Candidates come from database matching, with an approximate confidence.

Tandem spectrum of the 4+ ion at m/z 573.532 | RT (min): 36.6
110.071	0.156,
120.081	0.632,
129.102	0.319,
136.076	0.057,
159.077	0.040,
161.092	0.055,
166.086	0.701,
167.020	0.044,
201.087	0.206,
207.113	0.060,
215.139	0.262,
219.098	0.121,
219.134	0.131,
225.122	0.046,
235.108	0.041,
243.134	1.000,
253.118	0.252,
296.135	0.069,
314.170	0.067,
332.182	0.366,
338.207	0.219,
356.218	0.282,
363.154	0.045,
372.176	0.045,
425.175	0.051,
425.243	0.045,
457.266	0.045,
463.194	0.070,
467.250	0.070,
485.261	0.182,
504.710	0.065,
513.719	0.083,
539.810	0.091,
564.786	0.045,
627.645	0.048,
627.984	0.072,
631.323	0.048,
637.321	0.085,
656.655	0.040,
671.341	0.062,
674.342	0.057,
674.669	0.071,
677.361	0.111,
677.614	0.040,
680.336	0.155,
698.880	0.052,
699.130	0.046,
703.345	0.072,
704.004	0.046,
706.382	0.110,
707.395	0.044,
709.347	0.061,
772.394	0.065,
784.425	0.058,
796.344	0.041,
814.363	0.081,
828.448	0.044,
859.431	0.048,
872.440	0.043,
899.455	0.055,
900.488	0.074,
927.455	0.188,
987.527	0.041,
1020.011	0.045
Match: GTHEYHAETIKNVRTATESF
Confidence in the match: very strong, 99%
Lower-ranked matches: none
Mods: none
Monoisotopic mass: 2290.0978 Da
Intensity explained: 33%
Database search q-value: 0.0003
Fragment annotation: 110.07 = Imm-H | 120.08 = Imm-F | 136.08 = Imm-Y | 159.08 = b2 | 166.09 = y1 | 235.11 = y2-H2O | 253.12 = y2 | 296.14 = b3 | 363.15 = b6(2+) | 425.18 = b4 | 463.19 = b8(2+) | 504.71 = b9-H2O(2+) | 513.72 = b9(2+) | 637.32 = b17(3+) | 680.34 = b18(3+) | 709.35 = b19(3+) | 796.34 = b7 | 1020.01 = b18(2+)

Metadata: Organisms in this study: Escherichia coli and Homo sapiens. Conditions of this sample: strain: A549; material: cells. The samples were not digested with a protease. Fragmentation: HCD; instrument: Orbitrap Exploris 480.